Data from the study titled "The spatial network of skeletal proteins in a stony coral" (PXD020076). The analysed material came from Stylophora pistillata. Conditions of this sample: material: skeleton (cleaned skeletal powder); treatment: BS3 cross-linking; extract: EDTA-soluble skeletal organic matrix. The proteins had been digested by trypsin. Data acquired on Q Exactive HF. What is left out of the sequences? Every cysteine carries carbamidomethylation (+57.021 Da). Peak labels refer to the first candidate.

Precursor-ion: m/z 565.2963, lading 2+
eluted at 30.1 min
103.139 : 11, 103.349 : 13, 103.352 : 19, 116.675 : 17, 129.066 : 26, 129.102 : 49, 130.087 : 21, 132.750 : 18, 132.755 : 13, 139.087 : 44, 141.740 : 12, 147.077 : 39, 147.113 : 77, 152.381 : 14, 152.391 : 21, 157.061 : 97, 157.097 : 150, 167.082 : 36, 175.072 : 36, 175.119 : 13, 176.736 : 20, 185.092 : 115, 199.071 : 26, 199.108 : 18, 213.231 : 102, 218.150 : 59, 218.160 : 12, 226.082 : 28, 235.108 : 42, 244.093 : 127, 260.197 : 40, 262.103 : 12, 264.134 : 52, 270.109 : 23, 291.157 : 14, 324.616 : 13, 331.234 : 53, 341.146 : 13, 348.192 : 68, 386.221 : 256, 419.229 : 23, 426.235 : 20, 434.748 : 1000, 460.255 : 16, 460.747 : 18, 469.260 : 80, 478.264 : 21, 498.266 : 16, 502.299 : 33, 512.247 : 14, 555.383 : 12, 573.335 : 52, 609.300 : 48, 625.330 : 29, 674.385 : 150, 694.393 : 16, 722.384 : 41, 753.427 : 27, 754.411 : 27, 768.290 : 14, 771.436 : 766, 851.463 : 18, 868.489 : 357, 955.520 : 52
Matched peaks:
ion	m/z
y1	147.113
y2	260.197
y4	502.299
y5	573.335
y6	674.385
y7	771.436
y7(2+)	386.221
y8	868.489
y8(2+)	434.748
y9	955.520
y9(2+)	478.264
b2	175.072
b3	262.103
y1-H2O	129.102
y1-NH3	130.087
y7-H2O	753.427
y7-NH3	754.411
y8-NH3	851.463
y8-NH3(2+)	426.235
y9-H2O(2+)	469.260
b2-H2O	157.061
b3-H2O	244.093
b4-H2O	341.146
a2	147.077
SP-CO internal	157.097
SP-H2O internal	167.082
SP internal	185.092
PT internal	199.108
PTANQ internal	512.247
PPTANQ internal	609.300
PTANQL internal	625.330
Candidate sequences:
- SSSPPTANQLK	0.99
Modified residues: none
Precursor mass error: +0.5 ppm
Intensity explained: 81%
From protein: Hemicentin-1 (HMCN1, A0A2B4SKM3)
Position in protein: 513-523
Protein's organism: Stylophora pistillata
Neutral mass: 1128.578 Da